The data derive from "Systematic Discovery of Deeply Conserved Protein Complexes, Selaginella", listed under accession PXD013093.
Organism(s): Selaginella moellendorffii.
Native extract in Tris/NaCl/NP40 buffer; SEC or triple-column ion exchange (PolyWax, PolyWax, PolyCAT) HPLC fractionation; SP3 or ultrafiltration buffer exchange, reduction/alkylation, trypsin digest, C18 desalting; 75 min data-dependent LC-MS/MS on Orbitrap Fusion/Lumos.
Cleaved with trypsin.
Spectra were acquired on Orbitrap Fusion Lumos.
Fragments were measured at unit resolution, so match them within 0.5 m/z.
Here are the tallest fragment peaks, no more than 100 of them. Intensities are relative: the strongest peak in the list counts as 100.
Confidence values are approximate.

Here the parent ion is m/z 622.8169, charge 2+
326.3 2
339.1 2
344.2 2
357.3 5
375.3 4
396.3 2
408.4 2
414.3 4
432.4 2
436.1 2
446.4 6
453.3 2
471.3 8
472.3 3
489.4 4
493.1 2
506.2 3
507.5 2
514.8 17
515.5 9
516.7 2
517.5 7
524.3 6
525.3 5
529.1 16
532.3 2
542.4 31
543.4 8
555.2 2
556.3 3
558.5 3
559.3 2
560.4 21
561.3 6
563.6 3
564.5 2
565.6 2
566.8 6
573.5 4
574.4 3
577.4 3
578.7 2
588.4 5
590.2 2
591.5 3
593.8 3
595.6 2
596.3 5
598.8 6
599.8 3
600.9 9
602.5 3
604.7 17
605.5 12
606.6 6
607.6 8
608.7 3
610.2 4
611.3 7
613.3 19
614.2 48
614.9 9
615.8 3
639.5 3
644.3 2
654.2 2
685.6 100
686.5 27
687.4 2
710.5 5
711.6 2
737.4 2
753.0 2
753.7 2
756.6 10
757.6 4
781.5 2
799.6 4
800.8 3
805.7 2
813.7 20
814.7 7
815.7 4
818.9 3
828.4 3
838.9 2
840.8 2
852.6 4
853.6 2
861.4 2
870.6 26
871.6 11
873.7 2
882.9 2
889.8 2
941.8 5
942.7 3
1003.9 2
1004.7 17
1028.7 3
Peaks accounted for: {"b4-18": 357.3, "b5-18": 414.3, "b5": 432.4, "y4": 446.4, "b6-18 or y11^2": 471.3, "b6": 489.4, "y5": 517.5, "b7-18": 542.4, "b7-18 13C": 543.4, "b7": 560.4, "b7 13C": 561.3, "precursor-18^2": 614.2, "b8-18": 639.5, "y7": 685.6, "y7 13C": 686.5, "b9-18": 710.5, "b9-18 13C": 711.6, "y8": 756.6, "y8 13C": 757.6, "y9": 813.7, "y9 13C": 814.7, "y10": 870.6, "y10 13C": 871.6, "y12": 1028.7}
Top hit: ESSAGGAPAAASLR
Match confidence: 99%
Molecular formula: C50H85N17O20 | Bonds covered: 7 of 13 | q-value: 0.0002 | Residues whose order the peaks leave open: E1-S2, S3-A4, P8-A9, A11-R14